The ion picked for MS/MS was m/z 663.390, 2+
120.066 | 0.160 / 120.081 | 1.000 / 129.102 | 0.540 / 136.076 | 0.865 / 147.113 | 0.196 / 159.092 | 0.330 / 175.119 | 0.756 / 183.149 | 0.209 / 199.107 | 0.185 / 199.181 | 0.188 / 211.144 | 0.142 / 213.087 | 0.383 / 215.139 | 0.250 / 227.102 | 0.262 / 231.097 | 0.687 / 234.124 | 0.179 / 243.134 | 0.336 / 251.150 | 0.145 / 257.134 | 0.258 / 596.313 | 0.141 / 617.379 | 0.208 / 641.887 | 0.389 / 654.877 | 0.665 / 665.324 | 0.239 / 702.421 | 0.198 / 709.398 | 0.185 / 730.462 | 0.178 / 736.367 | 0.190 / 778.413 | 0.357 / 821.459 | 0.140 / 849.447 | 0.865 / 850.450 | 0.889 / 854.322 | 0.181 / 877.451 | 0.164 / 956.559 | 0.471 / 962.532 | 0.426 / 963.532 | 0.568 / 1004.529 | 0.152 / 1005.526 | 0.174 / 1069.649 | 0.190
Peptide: [+43.0058]-GRLPEIPFVVR
Probability: 85%
Other possibilities: -
Mods: carbamylation on the N-terminus; Monoisotopic mass: 1324.7616 Da; Intensity explained: 29%; Backbone bonds with an ion: 5 of 10; From protein: 60S ribosomal protein L28 (RPL28, A0ABP0DL30); Position in protein: 116-126; Neutral mass: 1324.765 Da
Fragment ions:
120.081 Imm-F
175.119 y1
654.877 prec-NH3²⁺
956.559 y8
257.134 b2
617.379 y5
1069.649 y9
709.398 b6
730.462 y6
596.313 b5

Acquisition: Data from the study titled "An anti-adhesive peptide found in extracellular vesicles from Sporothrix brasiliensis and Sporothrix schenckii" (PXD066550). Material from Sporothrix sp. was analysed. Extracellular vesicles were isolated from two sporotrichosis agents, Sporothrix brasiliensis and Sporothrix schenckii, grown on solid medium, and their protein cargo was characterised by label-free proteomics to find shared and species-specific components. Three biological replicates per species were run, mostly in technical duplicate. EVs lyophilized, bead-lysed in 8 M urea, reduced (DTT), alkylated (iodoacetamide), trypsin-digested, stage-tip desalted; nanoLC C18 90-min gradient on Orbitrap Exploris 480, DDA with HCD. The digest was prepared with trypsin. Mass spectrometer Orbitrap Exploris 480, fragmentation HCD.